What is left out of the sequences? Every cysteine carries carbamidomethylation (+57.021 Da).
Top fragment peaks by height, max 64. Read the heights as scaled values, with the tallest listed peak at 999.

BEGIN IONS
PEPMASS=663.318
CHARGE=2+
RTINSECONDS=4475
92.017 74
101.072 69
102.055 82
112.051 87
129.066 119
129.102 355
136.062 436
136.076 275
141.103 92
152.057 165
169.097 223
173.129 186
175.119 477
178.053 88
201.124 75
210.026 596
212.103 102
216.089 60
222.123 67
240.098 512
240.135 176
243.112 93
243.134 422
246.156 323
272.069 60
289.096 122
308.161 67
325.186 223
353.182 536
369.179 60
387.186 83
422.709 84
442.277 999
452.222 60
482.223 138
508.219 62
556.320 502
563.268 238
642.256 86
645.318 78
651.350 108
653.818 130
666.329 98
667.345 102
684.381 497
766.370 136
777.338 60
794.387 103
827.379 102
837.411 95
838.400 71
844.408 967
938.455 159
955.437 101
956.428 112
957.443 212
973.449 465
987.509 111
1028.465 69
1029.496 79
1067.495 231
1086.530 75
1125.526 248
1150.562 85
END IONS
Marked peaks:
175.119	y1 +R
246.156	y2 +A
442.277	y4 +PV
556.320	y5 +N
684.381	y6 +Q
844.408	y7 +C
422.709	y7²⁺
973.449	y8 +E
1086.530	y9 +L
240.098	b2 +(pyro)-QQ
353.182	b3 +L
482.223	b4 +E
642.256	b5 +C
667.345	y6-NH3
827.379	y7-NH3
955.437	y8-H2O
956.428	y8-NH3
212.103	a2
325.186	a3
243.134	internal LE
289.096	internal CQ
101.072	imm. Q
102.055	imm. E
Likeliest peptide: (pyro)-QQLECQNPVAR (confidence 99%)
Modified residues: cyclisation to pyroglutamate on the N-terminus | Molecular formula: C54H88N18O19S | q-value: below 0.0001 | Protein: Pyrroline-5-carboxylate reductase (proC, Q99TZ0) | Protein positions: 106-116 | Order not shown by the fragments: Q1-Q2, P8-V9

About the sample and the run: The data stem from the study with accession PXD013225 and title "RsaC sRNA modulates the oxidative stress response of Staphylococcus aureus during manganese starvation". The material is from Staphylococcus aureus. Sample conditions: material: cytoplasmic proteins; method: label-free nanoLC-MS/MS. The peptides result from digestion with trypsin.